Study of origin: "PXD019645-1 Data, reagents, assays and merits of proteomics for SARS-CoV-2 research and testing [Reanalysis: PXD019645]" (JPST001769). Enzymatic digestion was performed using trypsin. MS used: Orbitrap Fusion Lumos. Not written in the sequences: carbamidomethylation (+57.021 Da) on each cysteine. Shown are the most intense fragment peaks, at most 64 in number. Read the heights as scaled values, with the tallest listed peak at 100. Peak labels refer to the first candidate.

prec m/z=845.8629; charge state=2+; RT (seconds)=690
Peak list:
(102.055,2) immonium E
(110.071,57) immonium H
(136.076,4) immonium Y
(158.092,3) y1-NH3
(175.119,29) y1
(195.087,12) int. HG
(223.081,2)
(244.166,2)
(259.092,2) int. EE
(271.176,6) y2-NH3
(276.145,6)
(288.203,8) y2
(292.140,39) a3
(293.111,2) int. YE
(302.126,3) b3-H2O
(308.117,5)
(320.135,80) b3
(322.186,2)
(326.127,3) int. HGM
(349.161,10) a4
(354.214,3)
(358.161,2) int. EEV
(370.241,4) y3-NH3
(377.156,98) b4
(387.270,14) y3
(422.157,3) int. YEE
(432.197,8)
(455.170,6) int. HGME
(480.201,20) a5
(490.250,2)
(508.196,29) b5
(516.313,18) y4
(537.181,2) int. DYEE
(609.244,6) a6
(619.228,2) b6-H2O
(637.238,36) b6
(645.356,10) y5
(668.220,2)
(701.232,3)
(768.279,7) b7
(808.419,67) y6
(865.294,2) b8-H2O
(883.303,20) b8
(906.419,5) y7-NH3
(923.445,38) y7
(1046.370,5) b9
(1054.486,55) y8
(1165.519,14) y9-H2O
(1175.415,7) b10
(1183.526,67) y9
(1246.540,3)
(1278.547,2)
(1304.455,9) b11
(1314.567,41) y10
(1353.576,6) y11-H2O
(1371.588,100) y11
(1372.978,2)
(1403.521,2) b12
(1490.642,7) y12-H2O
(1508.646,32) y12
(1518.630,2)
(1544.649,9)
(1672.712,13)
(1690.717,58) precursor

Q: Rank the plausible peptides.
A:
  (pyro)-QAHGMEMDYEEVIR (0.99)

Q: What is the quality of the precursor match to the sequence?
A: theoretical_mz=845.8636; error=-0.9 ppm.

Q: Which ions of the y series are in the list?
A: y1, y2, y3, y4, y5, y6, y7, y8, y9, y10, y11 and y12.

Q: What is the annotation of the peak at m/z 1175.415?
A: m/z 1175.415 is due to b10, that is, the first 10 residues (QAHGMEMDYE), charge 1+.

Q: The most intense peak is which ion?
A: m/z: 1371.588 | Ion: y11 | Description: the last 11 residues (GMEMDYEEVIR), charge 1+